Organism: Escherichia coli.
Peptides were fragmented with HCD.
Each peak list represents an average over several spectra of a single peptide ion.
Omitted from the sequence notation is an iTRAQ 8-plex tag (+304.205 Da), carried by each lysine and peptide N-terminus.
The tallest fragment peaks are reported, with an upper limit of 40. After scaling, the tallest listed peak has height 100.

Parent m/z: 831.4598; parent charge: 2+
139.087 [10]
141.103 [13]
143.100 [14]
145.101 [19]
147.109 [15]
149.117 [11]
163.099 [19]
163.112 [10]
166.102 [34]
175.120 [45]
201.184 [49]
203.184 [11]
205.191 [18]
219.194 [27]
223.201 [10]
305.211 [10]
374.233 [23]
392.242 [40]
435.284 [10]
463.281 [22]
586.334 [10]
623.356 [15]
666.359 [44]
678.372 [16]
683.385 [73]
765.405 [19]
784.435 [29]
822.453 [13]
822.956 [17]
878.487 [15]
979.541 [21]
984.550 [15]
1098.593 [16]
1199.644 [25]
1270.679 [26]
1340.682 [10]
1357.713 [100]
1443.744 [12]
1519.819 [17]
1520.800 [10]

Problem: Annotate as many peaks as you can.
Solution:
y6	683.385
y1	175.120
y6-NH3	666.359
b1	392.242
y7	784.435
y12	1270.679
y11	1199.644
b2	463.281
b7	979.541
b5	765.405
p-NH3++	822.956
b4	678.372
y10	1098.593
y9	984.550
b6	878.487
p-H2O++	822.453
whole tag	305.211
a2	435.284
y5	586.334

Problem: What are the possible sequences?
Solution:
1) SATNSITPPSQVR (confidence 99%)

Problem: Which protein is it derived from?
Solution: Formate dehydrogenase, nitrate-inducible, iron-sulfur subunit (fdnH, P0AAJ3), residues 12 to 24.

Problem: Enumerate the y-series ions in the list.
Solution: y1, y5, y6, y7, y9, y10, y11 and y12.

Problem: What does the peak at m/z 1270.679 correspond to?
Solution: The signal at m/z 1270.679 corresponds to y12, namely the last 12 residues (ATNSITPPSQVR), charge 1+.